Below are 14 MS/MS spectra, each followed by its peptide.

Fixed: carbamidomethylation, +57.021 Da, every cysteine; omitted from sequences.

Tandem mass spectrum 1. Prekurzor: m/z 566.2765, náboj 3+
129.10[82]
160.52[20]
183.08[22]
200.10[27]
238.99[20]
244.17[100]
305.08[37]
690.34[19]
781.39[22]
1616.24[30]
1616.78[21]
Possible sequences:
- AQQRPAEPEESETPK (fairly confident)
Mods: none; Bonds covered: 4 of 14; Protein's organism: Sordaria macrospora; Observed mass: 1695.808 Da; Order not fixed by the main ion series: A1-Q2, Q3-E7, P8-E9, E10-T13, P14-K15
Assignments: 244.17 (y2); 690.34 (y6); 200.10 (b2); 781.39 (b7); 129.10 (y1-H2O); 183.08 (b2-NH3)

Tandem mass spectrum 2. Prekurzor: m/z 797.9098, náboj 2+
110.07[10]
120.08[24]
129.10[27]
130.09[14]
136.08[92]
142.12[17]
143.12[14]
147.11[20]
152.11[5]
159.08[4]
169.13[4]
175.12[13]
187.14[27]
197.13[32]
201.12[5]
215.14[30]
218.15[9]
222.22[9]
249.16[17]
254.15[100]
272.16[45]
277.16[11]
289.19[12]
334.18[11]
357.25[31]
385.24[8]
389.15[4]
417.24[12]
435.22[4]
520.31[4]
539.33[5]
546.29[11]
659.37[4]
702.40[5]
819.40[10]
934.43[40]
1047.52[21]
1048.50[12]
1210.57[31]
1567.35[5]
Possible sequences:
- LTGLYLDCLEQAAK (confident)
Mods: only the fixed ones; Bonds covered: 12 of 13; Protein's organism: Sordaria macrospora; Observed mass: 1593.805 Da; Order not fixed by the main ion series: L1-T2
Assignments: 147.11 (y1); 218.15 (y2); 289.19 (y3); 417.24 (y4); 546.29 (y5); 659.37 (y6); 819.40 (y7); 934.43 (y8); 1047.52 (y9); 1210.57 (y10); 215.14 (b2); 272.16 (b3); 385.24 (b4); 129.10 (y1-H2O); 130.09 (y1-NH3); 201.12 (y2-NH3); 197.13 (b2-H2O); 254.15 (b3-H2O); 187.14 (a2); 357.25 (a4); 159.08 (int. TG); 249.16 (int. LY-CO); 277.16 (int. LY); 334.18 (int. GLY); 389.15 (int. LDC); 435.22 (int. TGLY); 136.08 (immonium Y)

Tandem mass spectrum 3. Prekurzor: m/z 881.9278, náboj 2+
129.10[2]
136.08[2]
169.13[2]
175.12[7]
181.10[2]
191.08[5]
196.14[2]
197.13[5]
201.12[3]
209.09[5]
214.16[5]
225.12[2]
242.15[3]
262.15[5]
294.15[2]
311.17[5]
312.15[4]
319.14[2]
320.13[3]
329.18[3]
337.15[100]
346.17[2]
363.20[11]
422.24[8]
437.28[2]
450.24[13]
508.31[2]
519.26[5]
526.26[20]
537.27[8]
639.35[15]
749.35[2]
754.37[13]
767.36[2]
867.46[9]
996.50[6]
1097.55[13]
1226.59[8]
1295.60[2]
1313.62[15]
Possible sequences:
- [Gln->pyro-Glu]-QPQLSETEIDIYTSR (confident)
Mods: cyclisation to pyroglutamate on the N-terminus; Bonds covered: 13 of 14; Protein's organism: Sordaria macrospora; Observed mass: 1761.841 Da; Order not fixed by the main ion series: Q1-P2
Assignments: 175.12 (y1); 262.15 (y2); 363.20 (y3); 526.26 (y4); 639.35 (y5); 754.37 (y6); 867.46 (y7); 996.50 (y8); 1097.55 (y9); 1226.59 (y10); 1313.62 (y11); 209.09 (b2); 337.15 (b3); 450.24 (b4); 537.27 (b5); 767.36 (b7); 346.17 (y3-NH3); 1295.60 (y11-H2O); 191.08 (b2-H2O); 319.14 (b3-H2O); 320.13 (b3-NH3); 519.26 (b5-H2O); 749.35 (b7-H2O); 181.10 (a2); 422.24 (a4); 201.12 (int. LS); 214.16 (int. QL-CO); 242.15 (int. QL); 311.17 (int. QLS-H2O); 329.18 (int. QLS); 136.08 (immonium Y)

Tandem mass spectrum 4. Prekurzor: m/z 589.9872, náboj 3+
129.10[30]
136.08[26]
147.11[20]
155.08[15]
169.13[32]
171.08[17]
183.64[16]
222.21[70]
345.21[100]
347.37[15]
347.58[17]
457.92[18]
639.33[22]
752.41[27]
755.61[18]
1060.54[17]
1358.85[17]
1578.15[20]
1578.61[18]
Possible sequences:
- IGSMHLLPVNTPYPTK (fairly confident)
Mods: none; Bonds covered: 4 of 15; Protein's organism: Sordaria macrospora; Observed mass: 1766.940 Da; Order not fixed by the main ion series: I1-L6, P8-Y13, P14-T15
Assignments: 147.11 (y1); 345.21 (y3); 639.33 (b6); 752.41 (b7); 129.10 (y1-H2O); 136.08 (immonium Y)

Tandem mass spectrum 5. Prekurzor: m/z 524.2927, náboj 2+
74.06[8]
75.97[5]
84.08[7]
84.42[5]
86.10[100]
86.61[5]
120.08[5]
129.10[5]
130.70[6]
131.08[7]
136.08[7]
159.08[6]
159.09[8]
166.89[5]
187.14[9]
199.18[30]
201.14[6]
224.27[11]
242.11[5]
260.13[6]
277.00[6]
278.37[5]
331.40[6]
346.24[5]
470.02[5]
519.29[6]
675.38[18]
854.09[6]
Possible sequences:
- SATLGVGISSR (fairly confident)
Mods: none; Bonds covered: 4 of 10; Protein's organism: Sordaria macrospora; Observed mass: 1046.571 Da; Order not fixed by the main ion series: S1-A2, G5-V6, G7-R11
Assignments: 519.29 (y5); 675.38 (y7); 159.08 (b2); 260.13 (b3); 242.11 (b3-H2O); 131.08 (a2); 74.06 (immonium T); 86.10 (immonium L/I)

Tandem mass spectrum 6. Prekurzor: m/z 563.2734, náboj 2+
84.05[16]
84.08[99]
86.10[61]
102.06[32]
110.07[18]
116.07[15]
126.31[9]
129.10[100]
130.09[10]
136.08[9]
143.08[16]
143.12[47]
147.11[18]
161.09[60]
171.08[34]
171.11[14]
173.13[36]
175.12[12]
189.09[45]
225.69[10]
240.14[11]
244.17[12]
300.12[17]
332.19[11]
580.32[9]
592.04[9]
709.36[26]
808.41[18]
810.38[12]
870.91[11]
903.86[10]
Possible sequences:
- TSEVETFGQK (confident)
Mods: none; Bonds covered: 6 of 9; Protein's organism: Sordaria macrospora; Observed mass: 1124.532 Da; Order not fixed by the main ion series: T1-S2, T6-F7, G8-Q9
Assignments: 147.11 (y1); 332.19 (y3); 580.32 (y5); 709.36 (y6); 808.41 (y7); 189.09 (b2); 129.10 (y1-H2O); 130.09 (y1-NH3); 171.08 (b2-H2O); 300.12 (b3-H2O); 161.09 (a2); 84.05 (immonium E-H2O); 84.08 (immonium K-NH3); 102.06 (immonium E)

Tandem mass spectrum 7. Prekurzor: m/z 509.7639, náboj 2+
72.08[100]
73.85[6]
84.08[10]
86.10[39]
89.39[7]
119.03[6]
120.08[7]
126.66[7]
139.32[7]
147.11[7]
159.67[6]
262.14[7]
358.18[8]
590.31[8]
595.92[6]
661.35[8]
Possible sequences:
- [Gln->pyro-Glu]-QFVAAGSLDK (fairly confident)
Mods: cyclisation to pyroglutamate on the N-terminus; Bonds covered: 4 of 9; Protein's organism: Sordaria macrospora; Observed mass: 1017.513 Da; Order not fixed by the main ion series: Q1-V3, A5-L8
Assignments: 147.11 (y1); 262.14 (y2); 590.31 (y6); 661.35 (y7); 358.18 (b3); 72.08 (immonium V); 84.08 (immonium K-NH3); 86.10 (immonium L/I); 120.08 (immonium F)

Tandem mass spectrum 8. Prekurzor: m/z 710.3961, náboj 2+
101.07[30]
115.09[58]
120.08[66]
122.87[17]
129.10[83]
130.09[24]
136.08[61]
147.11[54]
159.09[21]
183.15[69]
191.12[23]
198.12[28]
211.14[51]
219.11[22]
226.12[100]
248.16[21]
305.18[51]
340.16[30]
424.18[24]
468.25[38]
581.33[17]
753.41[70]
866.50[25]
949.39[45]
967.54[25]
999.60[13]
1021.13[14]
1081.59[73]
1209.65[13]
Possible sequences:
- LPQNTLTALYGTK (confident)
Mods: none; Bonds covered: 10 of 12; Protein's organism: Sordaria macrospora; Observed mass: 1418.778 Da; Order not fixed by the main ion series: L1-P2, T7-A8
Assignments: 147.11 (y1); 248.16 (y2); 305.18 (y3); 468.25 (y4); 581.33 (y5); 753.41 (y7); 866.50 (y8); 967.54 (y9); 1081.59 (y10); 1209.65 (y11); 211.14 (b2); 129.10 (y1-H2O); 130.09 (y1-NH3); 183.15 (a2); 198.12 (int. PQ-CO); 226.12 (int. PQ); 340.16 (int. PQN); 101.07 (immonium Q); 136.08 (immonium Y)

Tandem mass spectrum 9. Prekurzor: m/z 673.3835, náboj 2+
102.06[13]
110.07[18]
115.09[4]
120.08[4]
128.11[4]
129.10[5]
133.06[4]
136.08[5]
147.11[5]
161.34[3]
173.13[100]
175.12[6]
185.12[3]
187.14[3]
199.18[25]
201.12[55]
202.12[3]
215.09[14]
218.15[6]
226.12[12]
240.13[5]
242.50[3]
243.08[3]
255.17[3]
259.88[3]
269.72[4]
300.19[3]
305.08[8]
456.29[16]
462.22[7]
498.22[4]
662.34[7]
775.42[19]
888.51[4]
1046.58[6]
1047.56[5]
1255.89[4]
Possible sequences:
- SLVGTILTVDEAK (confident)
Mods: none; Bonds covered: 8 of 12; Protein's organism: Sordaria macrospora; Observed mass: 1344.752 Da; Order not fixed by the main ion series: S1-L2, G4-T5, T8-V9, D10-E11
Assignments: 147.11 (y1); 218.15 (y2); 462.22 (y4); 662.34 (y6); 775.42 (y7); 888.51 (y8); 1046.58 (y10); 201.12 (b2); 300.19 (b3); 129.10 (y1-H2O); 173.13 (a2); 102.06 (immonium E)

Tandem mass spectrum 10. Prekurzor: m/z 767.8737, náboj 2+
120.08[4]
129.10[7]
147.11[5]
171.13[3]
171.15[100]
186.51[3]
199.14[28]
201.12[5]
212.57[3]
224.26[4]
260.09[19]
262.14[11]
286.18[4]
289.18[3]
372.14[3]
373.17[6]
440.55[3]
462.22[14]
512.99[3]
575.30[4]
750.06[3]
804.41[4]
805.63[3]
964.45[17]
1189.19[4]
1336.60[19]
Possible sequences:
- VVSGDICQTLAEDK (confident)
Mods: only the fixed ones; Bonds covered: 8 of 13; Protein's organism: Sordaria macrospora; Observed mass: 1533.733 Da; Order not fixed by the main ion series: G4-I6, Q8-T9, A11-E12
Assignments: 147.11 (y1); 262.14 (y2); 462.22 (y4); 575.30 (y5); 804.41 (y7); 964.45 (y8); 1336.60 (y12); 199.14 (b2); 286.18 (b3); 129.10 (y1-H2O); 373.17 (y3-H2O); 171.15 (a2); 260.09 (int. SGD)

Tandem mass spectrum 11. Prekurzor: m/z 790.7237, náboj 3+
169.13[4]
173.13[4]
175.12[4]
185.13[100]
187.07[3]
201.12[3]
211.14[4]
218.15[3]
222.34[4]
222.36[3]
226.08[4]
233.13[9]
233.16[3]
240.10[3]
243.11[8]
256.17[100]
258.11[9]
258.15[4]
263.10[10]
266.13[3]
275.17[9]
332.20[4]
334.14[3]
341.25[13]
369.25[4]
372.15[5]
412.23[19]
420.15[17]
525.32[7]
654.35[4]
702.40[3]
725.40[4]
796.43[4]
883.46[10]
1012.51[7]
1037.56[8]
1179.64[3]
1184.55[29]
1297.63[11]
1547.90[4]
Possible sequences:
- AIAIFDANQELGDESAAELHQK (confident)
Mods: none; Bonds covered: 14 of 21; Protein's organism: Sordaria macrospora; Observed mass: 2369.149 Da; Order not fixed by the main ion series: A1-I2, F5-A7, N8-E10, G12-D13, Q21-K22
Assignments: 275.17 (y2); 412.23 (y3); 525.32 (y4); 654.35 (y5); 725.40 (y6); 796.43 (y7); 883.46 (y8); 1012.51 (y9); 1184.55 (y11); 1297.63 (y12); 185.13 (b2); 256.17 (b3); 369.25 (b4); 702.40 (b7); 258.15 (y2-NH3); 341.25 (a4); 187.07 (int. DA); 240.10 (int. QE-H2O); 243.11 (int. NQ); 258.11 (int. QE); 263.10 (int. FD); 266.13 (int. HQ); 332.20 (int. AIF); 334.14 (int. FDA); 372.15 (int. NQE)

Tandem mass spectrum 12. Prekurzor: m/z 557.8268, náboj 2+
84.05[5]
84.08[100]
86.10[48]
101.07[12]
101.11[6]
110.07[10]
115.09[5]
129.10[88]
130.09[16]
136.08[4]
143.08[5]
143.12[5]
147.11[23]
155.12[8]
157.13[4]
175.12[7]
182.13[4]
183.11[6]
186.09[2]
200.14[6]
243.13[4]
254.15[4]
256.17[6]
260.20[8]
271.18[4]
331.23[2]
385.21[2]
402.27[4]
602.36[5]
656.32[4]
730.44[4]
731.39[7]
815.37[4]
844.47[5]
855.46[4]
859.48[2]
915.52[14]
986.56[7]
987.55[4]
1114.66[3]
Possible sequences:
- KAALEAEAALK (confident)
Mods: none; Bonds covered: 8 of 10; Protein's organism: Sordaria macrospora; Observed mass: 1113.639 Da; Order not fixed by the main ion series: L4-E5, A6-E7
Assignments: 147.11 (y1); 260.20 (y2); 331.23 (y3); 402.27 (y4); 602.36 (y6); 844.47 (y8); 915.52 (y9); 986.56 (y10); 200.14 (b2); 271.18 (b3); 855.46 (b9); 129.10 (y1-H2O); 130.09 (y1-NH3); 182.13 (b2-H2O); 183.11 (b2-NH3); 254.15 (b3-NH3); 101.11 (a1); 256.17 (int. AAL); 385.21 (int. AALE); 84.05 (immonium E-H2O); 84.08 (immonium K-NH3); 86.10 (immonium L/I)

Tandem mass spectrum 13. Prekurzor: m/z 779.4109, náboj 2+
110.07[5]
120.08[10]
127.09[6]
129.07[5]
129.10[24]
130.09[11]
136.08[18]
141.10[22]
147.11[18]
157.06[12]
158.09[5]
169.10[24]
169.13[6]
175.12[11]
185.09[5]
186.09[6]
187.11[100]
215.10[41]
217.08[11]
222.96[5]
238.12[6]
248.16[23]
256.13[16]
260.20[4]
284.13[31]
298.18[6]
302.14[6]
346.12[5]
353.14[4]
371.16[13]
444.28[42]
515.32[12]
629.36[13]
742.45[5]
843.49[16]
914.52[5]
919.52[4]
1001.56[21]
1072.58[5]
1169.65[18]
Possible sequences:
- DVSSPASATLNAPVTK (confident)
Mods: none; Bonds covered: 12 of 15; Protein's organism: Sordaria macrospora; Observed mass: 1556.807 Da; Order not fixed by the main ion series: D1-V2, P5-A6, P13-V14
Assignments: 147.11 (y1); 248.16 (y2); 444.28 (y4); 515.32 (y5); 629.36 (y6); 742.45 (y7); 843.49 (y8); 914.52 (y9); 1001.56 (y10); 1169.65 (y12); 215.10 (b2); 302.14 (b3); 129.10 (y1-H2O); 130.09 (y1-NH3); 284.13 (b3-H2O); 371.16 (b4-H2O); 187.11 (a2); 141.10 (int. PA-CO); 158.09 (int. NA-CO); 169.10 (int. PA); 185.09 (int. SP); 186.09 (int. NA); 238.12 (int. SPA-H2O); 256.13 (int. SPA); 298.18 (int. PVT)

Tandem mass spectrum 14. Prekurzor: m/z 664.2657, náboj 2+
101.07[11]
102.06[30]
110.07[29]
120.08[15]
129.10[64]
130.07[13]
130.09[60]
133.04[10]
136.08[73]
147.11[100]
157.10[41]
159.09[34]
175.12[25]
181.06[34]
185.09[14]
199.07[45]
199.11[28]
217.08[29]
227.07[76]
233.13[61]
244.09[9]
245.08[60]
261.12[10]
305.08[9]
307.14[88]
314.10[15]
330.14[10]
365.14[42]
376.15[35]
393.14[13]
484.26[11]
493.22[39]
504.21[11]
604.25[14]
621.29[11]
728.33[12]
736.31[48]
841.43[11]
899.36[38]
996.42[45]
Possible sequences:
- EDSPYDQWCK (confident)
Mods: only the fixed ones; Bonds covered: 8 of 9; Protein's organism: Sordaria macrospora; Observed mass: 1326.517 Da; Order not fixed by the main ion series: E1-D2
Assignments: 147.11 (y1); 307.14 (y2); 493.22 (y3); 621.29 (y4); 736.31 (y5); 899.36 (y6); 996.42 (y7); 245.08 (b2); 129.10 (y1-H2O); 130.09 (y1-NH3); 604.25 (y4-NH3); 227.07 (b2-H2O); 314.10 (b3-H2O); 102.06 (a1); 217.08 (a2); 157.10 (int. SP-CO); 185.09 (int. SP); 233.13 (int. PY-CO); 244.09 (int. DQ); 261.12 (int. PY); 376.15 (int. PYD); 504.21 (int. PYDQ); 101.07 (immonium Q); 133.04 (immonium C(cam)); 136.08 (immonium Y); 159.09 (immonium W)

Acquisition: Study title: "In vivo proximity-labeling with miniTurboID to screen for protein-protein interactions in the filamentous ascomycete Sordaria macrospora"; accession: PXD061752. The sample comes from Sordaria macrospora. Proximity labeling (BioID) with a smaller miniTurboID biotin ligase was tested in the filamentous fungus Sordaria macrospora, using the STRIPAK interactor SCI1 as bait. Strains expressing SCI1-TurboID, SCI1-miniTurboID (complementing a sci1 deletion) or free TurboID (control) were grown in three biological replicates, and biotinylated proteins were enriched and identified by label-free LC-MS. The peptides result from digestion with trypsin. For these measurements the instrument was Q Exactive HF. Multiply charged fragments may be listed at their singly charged m/z, since the data were charge-deconvoluted.